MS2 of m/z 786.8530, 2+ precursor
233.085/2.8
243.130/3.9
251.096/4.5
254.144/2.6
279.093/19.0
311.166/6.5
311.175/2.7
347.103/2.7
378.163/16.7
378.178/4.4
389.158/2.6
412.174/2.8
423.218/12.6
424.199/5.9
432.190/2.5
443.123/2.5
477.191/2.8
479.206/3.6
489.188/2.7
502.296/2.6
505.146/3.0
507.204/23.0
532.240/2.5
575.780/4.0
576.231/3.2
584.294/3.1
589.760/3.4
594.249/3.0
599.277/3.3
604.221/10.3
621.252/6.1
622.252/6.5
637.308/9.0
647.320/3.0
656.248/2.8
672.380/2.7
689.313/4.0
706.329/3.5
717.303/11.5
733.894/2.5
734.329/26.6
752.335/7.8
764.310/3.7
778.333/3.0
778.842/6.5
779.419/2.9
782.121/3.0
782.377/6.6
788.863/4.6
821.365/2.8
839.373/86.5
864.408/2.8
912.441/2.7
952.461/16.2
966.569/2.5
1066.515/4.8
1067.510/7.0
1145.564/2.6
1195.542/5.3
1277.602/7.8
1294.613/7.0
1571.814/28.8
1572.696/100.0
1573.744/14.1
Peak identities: y5 637.308; y6 +D 752.335; y7 +S 839.373; y8 +I 952.461; y9 +N 1066.515; y10 +E 1195.542; y11 +V 1294.613; b2 +YD 279.093; b3 +V 378.163; b4 +E 507.204; b5 +N 621.252; b6 +I 734.329; b7 +S 821.365; y10-17^2 589.760; y11-17 1277.602; b4-18 489.188; b5-17 604.221; b6-17 717.303; parent-17^2 778.333; parent 1572.696
Possible sequences:
1. YDVENISDEVFDK (confidence 0.99)
Chemical formula: C69H101N15O27; Calculated mass: 1571.6991 Da; Precursor mass error: -4.9 ppm; Share of listed intensity explained: 65%; Bond coverage: 7 of 12; Measured neutral mass: 1571.691 Da

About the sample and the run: Proteolytic enzyme: trypsin.